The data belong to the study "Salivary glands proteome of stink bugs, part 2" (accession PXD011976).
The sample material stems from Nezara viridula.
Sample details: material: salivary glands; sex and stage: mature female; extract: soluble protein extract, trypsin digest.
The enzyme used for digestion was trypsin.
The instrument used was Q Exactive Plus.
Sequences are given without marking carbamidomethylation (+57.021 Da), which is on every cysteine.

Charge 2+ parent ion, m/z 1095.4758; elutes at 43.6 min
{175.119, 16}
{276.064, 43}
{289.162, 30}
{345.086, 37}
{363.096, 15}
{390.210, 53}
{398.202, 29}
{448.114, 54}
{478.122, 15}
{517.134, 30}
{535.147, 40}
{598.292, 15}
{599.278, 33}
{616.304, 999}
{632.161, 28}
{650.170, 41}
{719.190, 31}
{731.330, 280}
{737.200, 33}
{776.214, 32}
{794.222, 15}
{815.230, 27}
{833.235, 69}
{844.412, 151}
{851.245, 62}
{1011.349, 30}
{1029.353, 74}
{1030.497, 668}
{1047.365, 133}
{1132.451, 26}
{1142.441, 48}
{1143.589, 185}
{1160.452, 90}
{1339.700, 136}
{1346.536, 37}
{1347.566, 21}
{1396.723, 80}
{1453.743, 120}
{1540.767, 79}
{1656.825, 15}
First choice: DSCDGDSGGPVIWLDPETNR
Estimated confidence: leaning
Labelled peaks:
175.119  y1
276.064  int(CD)
289.162  y2
345.086  b3-H2O
363.096  b3
390.210  y3
448.114  int(CDGD)
478.122  b4
517.134  b5-H2O
535.147  b5
598.292  y5-H2O
599.278  y5-NH3
616.304  y5
632.161  b6-H2O
650.170  b6
719.190  b7-H2O
731.330  y6
737.200  b7
776.214  b8-H2O
794.222  b8
833.235  b9-H2O
844.412  y7
851.245  b9
1029.353  b11-H2O
1030.497  y8
1047.365  b11
1132.451  a12
1142.441  b12-H2O
1143.589  y9
1160.452  b12
1339.700  y11
1346.536  b13
1396.723  y12
1453.743  y13
1540.767  y14